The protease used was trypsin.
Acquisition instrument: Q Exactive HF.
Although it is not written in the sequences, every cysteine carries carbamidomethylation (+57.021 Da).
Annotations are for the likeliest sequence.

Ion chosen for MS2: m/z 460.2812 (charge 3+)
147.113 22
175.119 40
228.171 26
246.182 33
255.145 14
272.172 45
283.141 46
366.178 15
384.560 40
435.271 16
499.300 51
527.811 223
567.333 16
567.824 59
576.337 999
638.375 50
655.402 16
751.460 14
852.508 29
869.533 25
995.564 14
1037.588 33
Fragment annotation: 175.119 [y1] | 272.172 [y2] | 655.402 [y5] | 869.533 [y7] | 435.271 [y7 2+] | 499.300 [y8 2+] | 527.811 [y9 2+] | 576.337 [y10 2+] | 384.560 [y10 3+] | 228.171 [b2] | 255.145 [y2-NH3] | 638.375 [y5-NH3] | 751.460 [y6-NH3] | 1037.588 [y9-NH3] | 567.333 [y10-H2O 2+] | 567.824 [y10-NH3 2+] | 283.141 [internal PGQ]
Rank 1: VKPGQTIQVRPR, probability 0.99
Modified residues: none
Calculated monoisotopic mass: 1377.8205 Da
Precursor mass error: +0.9 ppm
Backbone bonds with an ion: 7 of 11
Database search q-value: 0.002
Neutral mass: 1377.822 Da
Order taken from the database: V1-K2, T6-I7, Q8-R10